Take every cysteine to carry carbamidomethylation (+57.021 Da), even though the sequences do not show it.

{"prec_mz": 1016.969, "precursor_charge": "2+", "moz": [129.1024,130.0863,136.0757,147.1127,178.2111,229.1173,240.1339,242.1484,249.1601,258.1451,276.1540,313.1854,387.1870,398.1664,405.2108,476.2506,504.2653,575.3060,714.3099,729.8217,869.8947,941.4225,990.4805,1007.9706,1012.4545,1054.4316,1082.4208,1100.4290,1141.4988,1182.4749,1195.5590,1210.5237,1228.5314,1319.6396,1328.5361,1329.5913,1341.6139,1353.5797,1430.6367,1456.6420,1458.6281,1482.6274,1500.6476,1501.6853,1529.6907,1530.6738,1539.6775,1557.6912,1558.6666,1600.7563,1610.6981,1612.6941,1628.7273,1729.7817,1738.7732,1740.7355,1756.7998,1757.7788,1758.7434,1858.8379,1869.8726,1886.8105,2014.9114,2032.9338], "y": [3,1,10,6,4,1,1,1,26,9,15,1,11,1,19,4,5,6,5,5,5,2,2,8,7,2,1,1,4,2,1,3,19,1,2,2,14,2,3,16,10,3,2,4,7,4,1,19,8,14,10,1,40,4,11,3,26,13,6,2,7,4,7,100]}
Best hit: YIQATDLSEASQEAVEEK, carrying a sodium ion in place of a proton (+21.982 Da) at an undetermined site
Probability: 90%
Measured neutral mass: 2031.923 Da
Explained peaks:
129.10 y1-H2O
130.09 y1-NH3
136.08 imm(Y)
147.11 y1
229.12 internal-DL
242.15 internal-IQ
249.16 a2
258.15 y2-H2O
276.15 y2
313.19 internal-IQA
387.19 y3-H2O
405.21 b3
476.25 b4
504.27 y4
575.31 y5
869.89 y16-H2O++
941.42 y8
1007.97 precursor-H2O++
1012.45 y9
1141.50 y10
1210.52 y11-H2O
1228.53 y11
1341.61 y12
1430.64 a13
1456.64 y13
1458.63 b13
1501.69 a14
1529.69 b14
1539.68 y14-H2O
1557.69 y14
1600.76 a15
1610.70 y15-H2O
1628.73 b15
1729.78 a16
1738.77 y16-H2O
1740.74 b16-NH3
1756.80 y16
1757.78 b16
1858.84 a17
1869.87 y17
1886.81 b17
2032.93 precursor

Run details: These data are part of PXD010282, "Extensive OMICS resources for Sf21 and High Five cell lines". Species in the dataset: Spodoptera frugiperda and Trichoplusia ni. Sample details: strain: High Five; material: cells; extract: tryptic peptides, high pH reversed-phase prefractionated; method: MaxQuant Andromeda peak list, HCD FTMS. The protease here was trypsin. Charge deconvolution was applied to those fragments whose charge was readable.